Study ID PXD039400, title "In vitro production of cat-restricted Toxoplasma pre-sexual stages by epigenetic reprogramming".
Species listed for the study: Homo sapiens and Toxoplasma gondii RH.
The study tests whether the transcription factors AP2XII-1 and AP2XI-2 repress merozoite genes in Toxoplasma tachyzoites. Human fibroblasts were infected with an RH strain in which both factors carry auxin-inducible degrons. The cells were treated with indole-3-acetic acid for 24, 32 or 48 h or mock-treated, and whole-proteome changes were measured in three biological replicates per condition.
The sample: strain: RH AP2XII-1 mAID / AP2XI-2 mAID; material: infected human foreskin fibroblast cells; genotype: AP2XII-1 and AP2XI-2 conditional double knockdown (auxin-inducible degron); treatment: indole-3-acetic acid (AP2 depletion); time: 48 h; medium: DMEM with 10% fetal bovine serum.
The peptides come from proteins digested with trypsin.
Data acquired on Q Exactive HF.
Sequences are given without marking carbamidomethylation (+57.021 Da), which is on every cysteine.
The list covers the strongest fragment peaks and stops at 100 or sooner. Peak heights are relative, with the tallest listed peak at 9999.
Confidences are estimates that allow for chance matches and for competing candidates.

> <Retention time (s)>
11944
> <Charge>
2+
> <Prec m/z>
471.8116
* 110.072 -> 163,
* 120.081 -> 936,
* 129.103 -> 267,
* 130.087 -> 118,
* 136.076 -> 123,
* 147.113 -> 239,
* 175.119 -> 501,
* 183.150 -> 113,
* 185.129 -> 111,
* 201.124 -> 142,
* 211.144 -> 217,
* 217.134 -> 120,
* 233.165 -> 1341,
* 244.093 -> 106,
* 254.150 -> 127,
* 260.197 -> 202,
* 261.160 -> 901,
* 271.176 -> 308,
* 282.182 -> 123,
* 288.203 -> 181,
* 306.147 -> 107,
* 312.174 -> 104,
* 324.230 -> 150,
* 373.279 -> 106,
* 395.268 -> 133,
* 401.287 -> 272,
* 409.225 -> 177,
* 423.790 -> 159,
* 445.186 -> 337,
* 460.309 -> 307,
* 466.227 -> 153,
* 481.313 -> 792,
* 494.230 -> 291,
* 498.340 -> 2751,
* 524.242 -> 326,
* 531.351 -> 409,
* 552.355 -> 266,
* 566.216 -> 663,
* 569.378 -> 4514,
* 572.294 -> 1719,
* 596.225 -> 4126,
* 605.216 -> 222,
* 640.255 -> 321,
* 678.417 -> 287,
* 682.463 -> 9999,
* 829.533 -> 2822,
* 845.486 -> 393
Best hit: LFIAPLLR
Posterior probability: 99%
Formula: C47H79N11O9 | Calculated mass: 941.6062 Da | Share of listed intensity explained: 69% | Bonds covered: 7 of 7 | Precursor neutral mass: 941.609 Da | Order taken from the database: none
Assigned peaks: 120.081 -> immonium F; 175.119 -> y1; 183.150 -> int(PL-CO); 185.129 -> int(IA); 211.144 -> int(PL); 233.165 -> a2; 261.160 -> b2; 271.176 -> y2-NH3; 282.182 -> int(IAP); 288.203 -> y2; 324.230 -> int(PLL); 395.268 -> int(IAPL); 401.287 -> y3; 481.313 -> y4-NH3; 498.340 -> y4; 552.355 -> y5-NH3; 569.378 -> y5; 682.463 -> y6; 829.533 -> y7